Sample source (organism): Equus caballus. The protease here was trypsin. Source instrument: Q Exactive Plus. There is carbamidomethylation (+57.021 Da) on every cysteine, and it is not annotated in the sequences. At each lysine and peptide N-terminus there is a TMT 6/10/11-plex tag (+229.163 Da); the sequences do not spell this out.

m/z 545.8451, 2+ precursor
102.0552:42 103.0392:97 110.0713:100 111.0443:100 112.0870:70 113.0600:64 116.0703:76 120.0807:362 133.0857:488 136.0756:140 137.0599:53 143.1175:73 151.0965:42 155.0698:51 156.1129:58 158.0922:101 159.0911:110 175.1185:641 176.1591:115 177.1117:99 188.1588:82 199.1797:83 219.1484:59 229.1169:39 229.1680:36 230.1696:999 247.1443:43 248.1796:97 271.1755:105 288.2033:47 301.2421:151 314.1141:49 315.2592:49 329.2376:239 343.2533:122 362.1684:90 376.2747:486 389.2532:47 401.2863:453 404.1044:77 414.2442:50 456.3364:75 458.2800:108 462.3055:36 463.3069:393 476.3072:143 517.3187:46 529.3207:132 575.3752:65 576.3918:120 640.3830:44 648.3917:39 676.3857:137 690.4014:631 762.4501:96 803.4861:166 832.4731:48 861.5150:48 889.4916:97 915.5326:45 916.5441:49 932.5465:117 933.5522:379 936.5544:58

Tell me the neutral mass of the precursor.
It comes to 1089.676 Da, via (m/z − 1.00728) × 2.

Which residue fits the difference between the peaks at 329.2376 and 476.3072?
Between the peaks lies a gap of 147.0696, matching phenylalanine (F), for which the residue mass is 147.0684.

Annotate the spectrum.
* 175.1185 = y1
* 288.2033 = y2
* 401.2863 = y3
* 762.4501 = y6
* 329.2376 = b1
* 476.3072 = b2
* 575.3752 = b3
* 690.4014 = b4
* 803.4861 = b5
* 158.0922 = y1-17
* 271.1755 = y2-17
* 301.2421 = a1
* 362.1684 = internal-FVD
* 112.0870 = immonium R-17
* 120.0807 = immonium F
* 230.1696 = tag ion

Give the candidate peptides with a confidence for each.
VFVDLIR [99%]

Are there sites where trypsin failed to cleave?
Missed cleavages: none.

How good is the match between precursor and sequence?
m/z calculated: 545.8447. Resulting error: +0.7 ppm.

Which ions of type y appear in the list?
y1, y2, y3 and y6.